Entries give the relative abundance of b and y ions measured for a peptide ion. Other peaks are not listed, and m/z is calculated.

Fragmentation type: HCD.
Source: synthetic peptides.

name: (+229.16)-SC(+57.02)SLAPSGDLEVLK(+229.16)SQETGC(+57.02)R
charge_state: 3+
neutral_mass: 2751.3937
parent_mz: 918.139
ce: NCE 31
mzs: [175.119,317.202,335.150,392.171,477.233,493.219,564.265,597.809,622.261,654.351,677.349,703.885,748.386,750.320,768.406,824.948,837.352,845.439,882.462,910.972,932.471,954.488,958.532,1002.048,1003.015,1038.533,1066.077,1095.075,1104.519,1130.598,1138.591,1181.122,1194.610,1209.633,1217.603,1218.607,1289.648,1307.694,1346.646,1406.762,1445.714,1535.805,1558.798,1648.889]
intensities: [0.16,0.16,0.02,0.06,0.08,0.27,0.14,0.10,0.06,0.14,0.35,0.30,0.93,0.08,0.09,1.00,0.25,0.03,0.25,0.06,0.04,0.05,0.38,0.09,0.73,0.31,0.10,0.12,0.57,0.28,0.14,0.09,0.15,0.05,0.05,0.16,0.23,0.15,0.17,0.07,0.04,0.04,0.03,0.02]
ion: ["y1","b1","y2","y3","b2","y4","b3","y8^2+","y5","y9^2+","b4","y10^2+","b5","y6","y11^2+","y12^2+","y7","b6","y13^2+","y14^2+","b7","y15^2+","b14^2+","b15^2+","y16^2+","y17^2+","b16^2+","y18^2+","b9","b17^2+","y19^2+","b18^2+","y8","b19^2+","b10","y20^2+","b20^2+","y9","b11","y10","b12","y11","b13","y12"]

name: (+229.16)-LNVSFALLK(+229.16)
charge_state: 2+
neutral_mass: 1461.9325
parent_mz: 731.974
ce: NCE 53
mzs: [343.254,376.276,457.297,489.360,556.366,602.444,643.398,673.481,790.466,861.503]
intensities: [0.77,0.36,1.00,0.17,0.32,0.05,0.38,0.02,0.15,0.06]
ion: ["b1","y1","b2","y2","b3","y3","b4","y4","b5","b6"]

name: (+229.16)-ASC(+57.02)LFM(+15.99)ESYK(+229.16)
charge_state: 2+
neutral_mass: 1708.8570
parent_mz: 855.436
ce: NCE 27
mzs: [301.207,376.276,388.239,539.339,548.270,626.371,661.354,705.336,755.414,808.422,902.449,955.458,1049.517,1084.500,1162.602,1171.532,1322.632,1334.596,1409.664]
intensities: [0.95,1.00,0.49,0.45,0.61,0.95,0.69,0.04,0.43,0.78,0.24,0.10,0.24,0.18,0.09,0.09,0.08,0.07,0.15]
ion: ["b1","y1","b2","y2","b3","y3","b4","y9^2+","y4","b5","y5","b6","y6","b7","y7","b8","y8","b9","y9"]

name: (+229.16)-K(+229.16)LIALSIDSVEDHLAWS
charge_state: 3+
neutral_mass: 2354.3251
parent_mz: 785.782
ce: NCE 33
mzs: [292.129,350.760,407.302,442.820,499.362,542.878,599.420,613.309,656.934,700.450,749.984,814.505,872.019,940.548,1032.609]
intensities: [0.04,0.07,0.11,0.16,0.19,0.14,0.07,0.03,0.26,0.17,0.09,0.16,1.00,0.09,0.05]
ion: ["y2","b2^2+","b3^2+","b4^2+","b5^2+","b6^2+","b7^2+","y5","b8^2+","b9^2+","b10^2+","b11^2+","b12^2+","b13^2+","b15^2+"]

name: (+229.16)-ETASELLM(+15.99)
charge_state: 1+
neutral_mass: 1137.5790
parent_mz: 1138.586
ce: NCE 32
mzs: [166.053,279.137,359.213,460.260,531.298,618.330,747.372,860.456,973.540]
intensities: [0.07,0.04,0.33,0.31,0.33,0.30,1.00,0.62,0.17]
ion: ["y1","y2","b1","b2","b3","b4","b5","b6","b7"]

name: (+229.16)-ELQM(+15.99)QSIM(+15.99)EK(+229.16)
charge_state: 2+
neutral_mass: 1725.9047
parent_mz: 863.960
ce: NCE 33
mzs: [359.213,376.276,472.297,505.318,600.355,652.354,747.391,765.438,852.470,875.449,962.481,980.528,1075.566,1255.622,1351.644,1368.706]
intensities: [1.00,0.86,0.71,0.38,0.79,0.33,0.24,0.21,0.27,0.17,0.21,0.17,0.19,0.06,0.08,0.08]
ion: ["b1","y1","b2","y2","b3","y3","b4","y4","y5","b5","b6","y6","b7","y8","b9","y9"]